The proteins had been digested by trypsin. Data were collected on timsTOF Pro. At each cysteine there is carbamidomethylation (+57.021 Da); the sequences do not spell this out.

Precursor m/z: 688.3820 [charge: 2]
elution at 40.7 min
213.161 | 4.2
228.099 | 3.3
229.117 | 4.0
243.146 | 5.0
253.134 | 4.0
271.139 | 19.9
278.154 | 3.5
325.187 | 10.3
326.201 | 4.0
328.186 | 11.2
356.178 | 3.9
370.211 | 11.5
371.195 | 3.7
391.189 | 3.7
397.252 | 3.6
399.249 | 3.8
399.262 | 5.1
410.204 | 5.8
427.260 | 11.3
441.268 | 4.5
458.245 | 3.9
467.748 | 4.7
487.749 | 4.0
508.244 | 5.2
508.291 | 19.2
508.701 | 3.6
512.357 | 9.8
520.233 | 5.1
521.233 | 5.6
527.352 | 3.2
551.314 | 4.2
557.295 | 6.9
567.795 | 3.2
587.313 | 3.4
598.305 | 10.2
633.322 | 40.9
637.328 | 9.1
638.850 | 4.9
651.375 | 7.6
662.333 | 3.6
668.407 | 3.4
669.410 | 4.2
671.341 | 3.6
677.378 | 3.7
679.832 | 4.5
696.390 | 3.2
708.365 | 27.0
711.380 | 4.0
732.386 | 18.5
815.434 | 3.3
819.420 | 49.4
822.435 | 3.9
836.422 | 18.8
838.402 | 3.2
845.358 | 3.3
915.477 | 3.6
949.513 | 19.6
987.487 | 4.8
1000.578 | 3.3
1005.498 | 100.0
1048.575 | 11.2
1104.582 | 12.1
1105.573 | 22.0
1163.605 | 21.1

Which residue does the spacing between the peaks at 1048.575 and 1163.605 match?
Here the gap is 115.030, a match for aspartate (D) with its residue mass of 115.027.

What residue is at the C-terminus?
Residue: arginine (R).

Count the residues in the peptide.
12 residues in total.

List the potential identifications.
VLDVLQAEGYIR (very high, 99%)

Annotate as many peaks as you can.
* 508.291 = y4
* 637.328 = y5
* 708.365 = y6
* 836.422 = y7
* 949.513 = y8
* 1048.575 = y9
* 1163.605 = y10
* 638.850 = y11 2+
* 213.161 = b2
* 328.186 = b3
* 427.260 = b4
* 668.407 = b6
* 410.204 = y7-NH3 2+
* 651.375 = b6-NH3
* 399.262 = a4
* 441.268 = internal LDVL
Probable second peptide in the scan: GNVVWSVIEESR/2 at m/z 687.85, with b3 271.139, b4 370.211, y4 520.233, y5 633.322, y6 732.386, y7 819.420, y8 1005.498